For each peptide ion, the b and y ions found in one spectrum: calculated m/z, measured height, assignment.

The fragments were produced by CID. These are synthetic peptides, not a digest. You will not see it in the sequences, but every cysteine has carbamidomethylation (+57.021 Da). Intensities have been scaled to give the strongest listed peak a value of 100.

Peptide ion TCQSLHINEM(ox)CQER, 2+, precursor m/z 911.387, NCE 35
262.086:4 [b2],304.162:4 [y2],390.144:4 [b3],432.220:6 [y3],477.176:6 [b4],
548.232:2 [y8^2+],590.260:7 [b5],592.251:13 [y4],616.761:7 [y9^2+],673.303:4 [y10^2+],
695.781:4 [b11^2+],716.819:15 [y11^2+],727.319:44 [b6],739.286:28 [y5],780.848:11 [y12^2+],
824.332:6 [b13^2+],840.403:69 [b7],860.864:13 [y13^2+],868.329:22 [y6],954.446:11 [b8],
982.372:100 [y7],1083.489:20 [b9],1095.456:61 [y8],1230.524:6 [b10],1232.515:80 [y9],
1345.599:19 [y10],1432.631:13 [y11],1518.613:2 [b12],1560.689:4 [y12],1647.656:7 [b13]

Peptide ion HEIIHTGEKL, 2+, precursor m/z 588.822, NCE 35
260.197:7 [y2],267.109:25 [b2],366.195:1 [b6^2+],380.193:8 [b3],399.229:1 [y7^2+],
446.261:7 [y4],459.227:14 [b8^2+],493.277:16 [b4],520.293:7 [y9^2+],523.275:100 [b9^2+],
547.309:12 [y5],630.336:9 [b5],684.367:15 [y6],731.383:3 [b6],788.405:1 [b7],
797.452:18 [y7],910.536:38 [y8],917.448:15 [b8],1039.578:9 [y9]

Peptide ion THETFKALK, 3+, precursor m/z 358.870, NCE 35
239.114:33 [b2],331.234:67 [y3],408.206:17 [b7^2+],418.747:33 [y7^2+],459.329:17 [y4],
464.748:50 [b8^2+],487.277:100 [y8^2+],616.273:17 [b5]

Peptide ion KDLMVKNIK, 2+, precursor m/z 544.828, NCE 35
244.129:19 [b2],260.197:8 [y2],294.165:2 [b5^2+],301.205:1 [y5^2+],357.213:14 [b3],
358.212:3 [b6^2+],366.725:4 [y6^2+],374.240:19 [y3],415.234:2 [b7^2+],423.267:22 [y7^2+],
471.776:12 [b8^2+],480.781:85 [y8^2+],488.254:12 [b4],502.335:30 [y4],587.322:34 [b5],
601.403:35 [y5],715.417:20 [b6],732.444:43 [y6],829.460:5 [b7],845.528:77 [y7],
942.544:49 [b8],960.555:100 [y8]

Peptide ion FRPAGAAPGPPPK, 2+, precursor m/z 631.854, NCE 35
244.166:12 [y2],304.177:39 [b2],336.185:1 [b7^2+],341.218:36 [y3],384.711:2 [b8^2+],
401.230:2 [b3],413.222:11 [b9^2+],431.743:2 [y10^2+],438.271:41 [y4],461.748:29 [b10^2+],
472.267:4 [b4],480.269:11 [y11^2+],495.293:7 [y5],510.275:11 [b11^2+],529.288:3 [b5],
558.801:9 [b12^2+],592.345:67 [y6],600.325:21 [b6],663.382:9 [y7],671.362:80 [b7],
734.420:3 [y8],768.415:6 [b8],791.441:6 [y9],825.437:65 [b9],862.478:4 [y10],
922.489:44 [b10],959.531:100 [y11],1019.542:6 [b11],1115.632:2 [y12],1116.595:1 [b12]

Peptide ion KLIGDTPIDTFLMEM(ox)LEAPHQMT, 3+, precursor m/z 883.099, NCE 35
363.213:2 [b7^2+],379.165:1 [y3],516.224:9 [y4],527.319:1 [b5],601.327:1 [b11^2+],
613.276:35 [y5],628.366:2 [b6],657.869:2 [b12^2+],667.283:3 [y11^2+],684.313:54 [y6],
723.825:2 [y12^2+],725.419:1 [b7],787.910:6 [b14^2+],797.359:3 [y13^2+],813.356:9 [y7],
838.503:10 [b8],847.883:5 [y14^2+],861.428:7 [b15^2+],905.396:2 [y15^2+],917.970:9 [b16^2+],
926.440:8 [y8],953.530:3 [b9],961.938:6 [y16^2+],982.491:100 [b17^2+],1010.465:8 [y17^2+],
1018.010:72 [b18^2+],1054.578:3 [b10],1060.989:3 [y18^2+],1066.536:3 [b19^2+],1073.475:3 [y9],
1118.502:1 [y19^2+],1135.066:2 [b20^2+],1199.095:5 [b21^2+],1201.646:3 [b11],1202.518:2 [y10],
1203.555:3 [y21^2+],1264.615:4 [b22^2+],1314.730:1 [b12]

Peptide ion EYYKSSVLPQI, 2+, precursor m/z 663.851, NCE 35
260.160:2 [y2],293.113:2 [b2],357.213:100 [y3],429.206:1 [b7^2+],456.177:2 [b3],
470.297:42 [y4],517.798:2 [y9^2+],534.274:2 [b9^2+],569.366:3 [y5],584.271:4 [b4],
598.303:16 [b10^2+],599.329:8 [y10^2+],743.430:4 [y7],758.336:1 [b6],857.404:25 [b7],
871.525:4 [y8],970.488:87 [b8],1034.588:5 [y9],1067.541:2 [b9],1195.599:2 [b10]

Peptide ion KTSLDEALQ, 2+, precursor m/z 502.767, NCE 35
147.076:12 [y1],230.150:2 [b2],260.160:12 [y2],331.198:5 [y3],373.190:2 [b7^2+],
429.732:6 [b8^2+],430.266:9 [b4],460.240:5 [y4],545.293:8 [b5],575.267:6 [y5],
674.336:9 [b6],688.351:2 [y6],745.373:21 [b7],775.383:3 [y7],858.457:100 [b8]

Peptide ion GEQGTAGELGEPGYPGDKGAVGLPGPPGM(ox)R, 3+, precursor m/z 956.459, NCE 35
544.236:2 [b6],573.281:2 [y5],626.845:3 [y13^2+],630.303:1 [y6],712.869:2 [y15^2+],
727.356:38 [y7],730.300:5 [b8],761.396:50 [y16^2+],840.440:2 [y8],843.384:14 [b9],
871.438:2 [y18^2+],872.395:2 [b18^2+],897.461:11 [y9],900.406:4 [b10],919.965:100 [y19^2+],
936.424:5 [b20^2+],984.486:7 [y20^2+],985.958:5 [b21^2+],996.530:5 [y10],1012.997:33 [y21^2+],
1014.469:8 [b22^2+],1029.448:21 [b11],1069.539:22 [y22^2+],1071.011:23 [b23^2+],1124.588:2 [y12],
1126.501:1 [b12],1134.060:8 [y23^2+],1148.048:3 [b25^2+],1162.571:45 [y24^2+],1198.089:23 [y25^2+],
1245.101:1 [b27^2+],1248.613:6 [y26^2+],1252.683:1 [y13],1277.124:15 [y27^2+],1341.153:1 [y28^2+],
1346.586:15 [b14],1347.129:10 [b29^2+]

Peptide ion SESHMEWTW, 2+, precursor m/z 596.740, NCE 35
205.097:45 [y1],217.082:1 [b2],221.090:2 [b4^2+],306.145:26 [y2],441.173:1 [b4],
444.171:1 [b7^2+],488.703:2 [y7^2+],492.224:12 [y3],494.695:19 [b8^2+],553.224:2 [y8^2+],
572.213:3 [b5],621.267:1 [y4],701.256:20 [b6],752.307:2 [y5],887.335:35 [b7],
976.398:3 [y7],988.383:100 [b8]

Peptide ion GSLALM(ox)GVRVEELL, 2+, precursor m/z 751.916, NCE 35
245.186:2 [y2],374.229:2 [y3],442.266:2 [b5],500.784:2 [b10^2+],503.271:3 [y4],
565.305:6 [b11^2+],587.829:3 [y10^2+],589.301:2 [b6],602.340:5 [y5],623.347:3 [y11^2+],
629.827:77 [b12^2+],646.323:2 [b7],679.889:5 [y12^2+],686.369:100 [b13^2+],723.405:6 [y13^2+],
758.441:12 [y6],857.509:1 [y7],901.492:11 [b9],914.531:4 [y8],1000.561:9 [b10],
1061.566:4 [y9],1129.603:13 [b11],1174.650:2 [y10],1258.646:15 [b12]